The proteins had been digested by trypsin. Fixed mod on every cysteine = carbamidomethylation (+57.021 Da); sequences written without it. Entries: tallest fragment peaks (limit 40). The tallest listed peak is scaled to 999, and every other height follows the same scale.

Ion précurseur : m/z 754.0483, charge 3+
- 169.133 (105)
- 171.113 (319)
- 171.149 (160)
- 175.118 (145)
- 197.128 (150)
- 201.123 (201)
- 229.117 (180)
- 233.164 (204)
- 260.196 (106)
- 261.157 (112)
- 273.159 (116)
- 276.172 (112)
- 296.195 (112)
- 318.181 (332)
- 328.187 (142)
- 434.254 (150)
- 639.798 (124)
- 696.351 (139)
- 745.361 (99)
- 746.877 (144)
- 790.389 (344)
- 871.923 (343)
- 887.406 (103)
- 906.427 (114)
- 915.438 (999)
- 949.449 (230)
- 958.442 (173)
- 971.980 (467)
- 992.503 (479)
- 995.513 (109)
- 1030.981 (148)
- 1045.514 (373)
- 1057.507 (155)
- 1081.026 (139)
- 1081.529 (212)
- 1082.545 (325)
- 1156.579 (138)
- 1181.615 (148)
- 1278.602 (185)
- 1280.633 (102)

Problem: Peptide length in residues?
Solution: It has 21 residues.

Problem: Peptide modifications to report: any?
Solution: The answer is no.

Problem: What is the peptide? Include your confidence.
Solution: VAFLSYSTLGSGKGEDVDKMR, 99%

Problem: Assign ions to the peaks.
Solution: 175.118 [y1] | 434.254 [y3] | 949.449 [y8] | 1278.602 [y12] | 696.351 [y13^2] | 746.877 [y14^2] | 790.389 [y15^2] | 871.923 [y16^2] | 915.438 [y17^2] | 971.980 [y18^2] | 1045.514 [y19^2] | 1081.026 [y20^2] | 171.113 [b2] | 318.181 [b3] | 745.361 [y6-H2O] | 906.427 [y17-H2O^2] | 201.123 [internal-LS] | 233.164 [internal-FL-CO] | 261.157 [internal-FL] | 1081.529 [y20^2 M+1]